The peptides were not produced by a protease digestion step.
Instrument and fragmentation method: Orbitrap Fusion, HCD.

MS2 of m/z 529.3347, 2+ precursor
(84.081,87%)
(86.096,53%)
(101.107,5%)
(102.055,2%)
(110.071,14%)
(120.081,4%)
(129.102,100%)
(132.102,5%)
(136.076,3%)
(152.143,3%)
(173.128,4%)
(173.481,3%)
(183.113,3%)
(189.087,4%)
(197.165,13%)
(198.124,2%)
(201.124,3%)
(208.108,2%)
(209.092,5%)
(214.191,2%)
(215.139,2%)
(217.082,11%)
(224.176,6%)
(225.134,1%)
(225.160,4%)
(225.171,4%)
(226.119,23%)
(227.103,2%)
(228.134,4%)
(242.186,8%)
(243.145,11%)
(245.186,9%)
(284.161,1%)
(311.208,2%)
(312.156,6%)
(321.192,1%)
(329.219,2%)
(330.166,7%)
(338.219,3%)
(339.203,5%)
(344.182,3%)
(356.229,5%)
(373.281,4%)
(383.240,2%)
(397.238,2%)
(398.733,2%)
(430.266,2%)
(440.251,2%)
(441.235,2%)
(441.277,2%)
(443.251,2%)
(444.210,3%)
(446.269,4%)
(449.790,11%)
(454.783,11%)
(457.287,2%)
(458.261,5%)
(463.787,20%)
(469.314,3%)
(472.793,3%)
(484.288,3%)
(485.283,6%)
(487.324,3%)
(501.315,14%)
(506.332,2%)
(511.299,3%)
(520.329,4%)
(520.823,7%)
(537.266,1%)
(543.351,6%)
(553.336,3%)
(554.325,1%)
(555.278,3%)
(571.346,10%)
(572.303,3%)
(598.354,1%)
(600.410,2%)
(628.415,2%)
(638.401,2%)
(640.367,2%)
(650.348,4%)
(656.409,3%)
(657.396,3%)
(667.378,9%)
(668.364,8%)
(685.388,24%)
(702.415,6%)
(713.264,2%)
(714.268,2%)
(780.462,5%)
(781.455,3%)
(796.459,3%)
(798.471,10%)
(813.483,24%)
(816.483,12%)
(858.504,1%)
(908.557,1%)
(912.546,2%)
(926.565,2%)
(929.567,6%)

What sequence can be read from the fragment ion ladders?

Precursor (2+) at m/z 529.3347: neutral mass 1056.655 Da.

y ladder from the C-terminus, baseline water + proton = 19.018:
y1 132.102: +113.084 = L/I
y2 245.186: +113.084 = L/I
y3 373.281: +128.095 = K
y4 487.324: +114.043 = N
y5 600.410: +113.086 = L/I
y7 816.483: +216.073 = a gap, perhaps D + T, or E + S
y8 929.567: +113.084 = L/I
Going from the last y ion to the whole peptide (MH+): 128.10 = K

b series, reading in from the N-terminus, initial value a proton (1.007):
b2 242.186: +241.179 = a gap, perhaps K + L/I
b3 329.219: +87.033 = S
b4 458.261: +129.042 = E
b5 571.346: +113.085 = L/I
b6 685.388: +114.042 = N
b7 813.483: +128.095 = K
b8 926.565: +113.082 = L/I
From the final b ion to the whole peptide (MH+ minus water): 113.09 = L/I

Matched to KLSEINKLL, 1056.654 Da calc. Telling L from I takes more than these masses.

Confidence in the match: 0.99
Ion assignments:
84.081,K-NH3 immonium
86.096,L/I immonium
101.107,a1
102.055,E immonium
132.102,y1
214.191,a2
224.176,b2-H2O
225.160,b2-NH3
242.186,b2
245.186,y2
311.208,b3-H2O
312.156,int LSE-H2O
329.219,b3
330.166,int LSE
356.229,int INK
373.281,y3
398.733,b7-NH3^2+
430.266,a4
440.251,b4-H2O
441.235,b4-NH3
443.251,int LSEI
444.210,int SEIN
454.783,b8-H2O^2+
458.261,b4
463.787,b8^2+
469.314,y4-H2O
487.324,y4
520.329,prec-H2O^2+
520.823,prec-NH3^2+
543.351,a5
553.336,b5-H2O
571.346,b5
600.410,y5
657.396,a6
667.378,b6-H2O
668.364,b6-NH3
685.388,b6
796.459,b7-NH3
798.471,y7-H2O
813.483,b7
816.483,y7
908.557,b8-H2O
912.546,y8-NH3
926.565,b8
929.567,y8